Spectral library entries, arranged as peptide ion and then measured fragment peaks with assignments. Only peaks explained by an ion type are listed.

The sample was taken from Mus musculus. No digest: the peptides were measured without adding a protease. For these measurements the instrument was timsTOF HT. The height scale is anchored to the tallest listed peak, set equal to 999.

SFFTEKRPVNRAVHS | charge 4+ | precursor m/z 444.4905
207.114  120 <y4 2+> / 465.263  335 <y12 3+> / 514.285  999 <y13 3+> / 557.306  63 <b14 3+> / 563.309  55 <y14 3+> / 563.642  107 <y14 3+ isotope> / 582.345  185 <y10 2+> / 637.862  54 <y11-H2O 2+> / 646.866  339 <y11 2+> / 688.879  112 <y12-NH3 2+> /
689.379  115 <y12-NH3 2+ isotope> / 697.386  441 <y12 2+> / 770.924  94 <y13 2+>
Assignment confidence: secure